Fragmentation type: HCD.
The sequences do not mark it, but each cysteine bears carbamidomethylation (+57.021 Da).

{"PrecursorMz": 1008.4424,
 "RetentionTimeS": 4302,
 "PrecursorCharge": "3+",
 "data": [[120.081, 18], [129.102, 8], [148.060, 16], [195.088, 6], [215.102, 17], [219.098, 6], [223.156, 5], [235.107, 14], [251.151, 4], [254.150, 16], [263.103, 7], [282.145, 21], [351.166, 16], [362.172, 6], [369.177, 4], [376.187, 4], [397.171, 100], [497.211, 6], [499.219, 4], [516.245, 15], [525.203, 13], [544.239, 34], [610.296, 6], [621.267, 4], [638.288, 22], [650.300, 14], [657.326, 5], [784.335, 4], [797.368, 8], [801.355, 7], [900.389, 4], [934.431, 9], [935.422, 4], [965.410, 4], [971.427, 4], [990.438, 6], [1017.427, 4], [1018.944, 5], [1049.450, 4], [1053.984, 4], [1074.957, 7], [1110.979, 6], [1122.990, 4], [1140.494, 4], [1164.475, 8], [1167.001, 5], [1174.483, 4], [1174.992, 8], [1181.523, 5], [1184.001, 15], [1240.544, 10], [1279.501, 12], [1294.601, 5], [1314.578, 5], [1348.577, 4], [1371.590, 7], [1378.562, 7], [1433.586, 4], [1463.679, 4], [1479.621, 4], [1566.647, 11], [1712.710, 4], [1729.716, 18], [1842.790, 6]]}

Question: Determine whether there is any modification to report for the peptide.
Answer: Yes, the peptide has cyclisation to pyroglutamate on the N-terminus.

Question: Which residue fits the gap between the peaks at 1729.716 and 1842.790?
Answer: Spacing 113.074 -> leucine or isoleucine (L/I), residue mass 113.084.

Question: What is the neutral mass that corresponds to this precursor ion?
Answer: Taking the proton mass 1.00728 off the m/z and then multiplying by 3 gives 3022.305 Da.

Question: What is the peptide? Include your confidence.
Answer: (pyro)-QAVDFLSNEGHIYSTVDDDHFKSTDAE (0.99)

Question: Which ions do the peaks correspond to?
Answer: [(120.081, "Imm-F"), (148.060, "y1+"), (195.088, "int(GH)"), (215.102, "int(VD)"), (219.098, "y2+"), (223.156, "int(HI-CO)"), (235.107, "int(DF-CO)"), (251.151, "int(HI)"), (254.150, "a3+"), (263.103, "int(DF)"), (282.145, "b3+"), (362.172, "int(VDF)"), (369.177, "a4+"), (376.187, "int(DFL)"), (397.171, "b4+"), (516.245, "a5+"), (544.239, "b5+"), (650.300, "y6+"), (657.326, "b6+"), (797.368, "y7+"), (934.431, "y8+"), (971.427, "y26+++"), (990.438, "y17++"), (1018.944, "y18++"), (1049.450, "y9+"), (1074.957, "y19-NH3++"), (1140.494, "y20++"), (1164.475, "y10+"), (1174.992, "y21-H2O++"), (1181.523, "b11+"), (1184.001, "y21++"), (1240.544, "y22++"), (1279.501, "y11+"), (1294.601, "b12+"), (1371.590, "y24++"), (1378.562, "y12+"), (1479.621, "y13+"), (1566.647, "y14+"), (1712.710, "y15-NH3+"), (1729.716, "y15+"), (1842.790, "y16+")]